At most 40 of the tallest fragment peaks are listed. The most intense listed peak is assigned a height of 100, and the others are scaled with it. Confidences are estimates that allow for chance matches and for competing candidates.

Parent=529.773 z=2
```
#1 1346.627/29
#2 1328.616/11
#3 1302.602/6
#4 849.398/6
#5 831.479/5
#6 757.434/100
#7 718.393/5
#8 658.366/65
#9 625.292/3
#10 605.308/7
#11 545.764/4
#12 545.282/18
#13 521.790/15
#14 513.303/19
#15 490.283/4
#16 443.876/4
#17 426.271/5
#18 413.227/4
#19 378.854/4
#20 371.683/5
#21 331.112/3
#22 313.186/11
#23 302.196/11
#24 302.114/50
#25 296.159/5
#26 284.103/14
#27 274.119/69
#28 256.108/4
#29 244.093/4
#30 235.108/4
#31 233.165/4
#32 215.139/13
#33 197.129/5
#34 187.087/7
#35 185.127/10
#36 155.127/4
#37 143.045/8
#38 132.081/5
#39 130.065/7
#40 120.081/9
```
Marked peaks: immonium F 120.081; y1 155.127; int NE 244.093; a2 274.119; b2-H2O 284.103; b2 302.114; y2 302.196; y3-H2O 413.227; y4 545.282; y5 658.366; y6 757.434
Rank 1: DWVLNEFK[+8.0142] - 0.99
Formula: C44[13C]6H71N9[15N]2O14
Calculated mass: 1057.5324 Da
Backbone bonds with an ion: 5 of 7
From protein: Probable ATP-dependent RNA helicase DDX5 (DDX5, P17844)
Organism: Homo sapiens
Order not shown by the fragments: D1-W2, N5-E6

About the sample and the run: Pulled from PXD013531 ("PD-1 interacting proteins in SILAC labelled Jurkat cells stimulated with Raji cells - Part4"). Material from Homo sapiens was analysed. The study identifies proteins that interact with PD-1 in Jurkat T cells expressing Twin-Strep-tagged PD-1 after contact with SILAC heavy-labelled Raji B cells, expressing or lacking PD-L1, that present the superantigen SEE. Cells were analysed before stimulation and after 2 min of stimulation, in three independent replicates. Protein cleavage by trypsin. Spectrometer: Orbitrap Fusion Lumos. Fragment peaks have been charge-reduced to 1+ wherever their charge could be determined.